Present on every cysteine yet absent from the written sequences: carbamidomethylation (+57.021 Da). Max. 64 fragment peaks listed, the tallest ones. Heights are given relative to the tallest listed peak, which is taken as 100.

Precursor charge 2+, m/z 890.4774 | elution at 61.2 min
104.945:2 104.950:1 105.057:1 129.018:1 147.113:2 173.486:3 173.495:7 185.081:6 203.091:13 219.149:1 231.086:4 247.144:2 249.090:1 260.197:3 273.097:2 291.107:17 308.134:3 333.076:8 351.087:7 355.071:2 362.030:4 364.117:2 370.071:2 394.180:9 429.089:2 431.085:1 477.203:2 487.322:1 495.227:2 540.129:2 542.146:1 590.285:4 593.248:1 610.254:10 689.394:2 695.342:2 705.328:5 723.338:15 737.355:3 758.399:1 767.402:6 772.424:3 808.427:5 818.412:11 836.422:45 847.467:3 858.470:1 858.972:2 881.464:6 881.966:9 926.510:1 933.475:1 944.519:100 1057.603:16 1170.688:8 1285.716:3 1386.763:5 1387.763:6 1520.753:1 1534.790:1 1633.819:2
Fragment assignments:
147.113 y1
260.197 y2
487.322 y4
689.394 y5
847.467 y7
944.519 y8
1057.603 y9
1170.688 y10
1285.716 y11
1386.763 y12
767.402 y13++
247.144 b2
394.180 b3
495.227 b4
610.254 b5
723.338 b6
836.422 b7
933.475 b8
1520.753 b13
1633.819 b14
926.510 y8-H2O
758.399 y13-H2O++
808.427 y14-NH3++
705.328 b6-H2O
772.424 b7-CH4SO
818.412 b7-H2O
219.149 a2
695.342 a6
858.470 precursor-CH4SO++
881.464 precursor-H2O++
249.090 int M[+15.9949]T
364.117 int M[+15.9949]TD
477.203 int M[+15.9949]TDL
858.972 precursor-CH4SO++ isotope
881.966 precursor-H2O++ isotope
1387.763 y12 isotope
Proposed sequence: FVM[+15.9949]TDLLPGTW[+15.9949]QVLK 90%
Chemical formula: C83H130N18O23S
Calculated monoisotopic mass: 1778.9277 Da
Mass error: +7.0 ppm
Backbone bonds with an ion: 11 of 14
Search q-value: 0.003
Precursor neutral mass: 1778.940 Da

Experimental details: Digestion enzyme: trypsin. MS/MS on Orbitrap Fusion, fragmentation by HCD.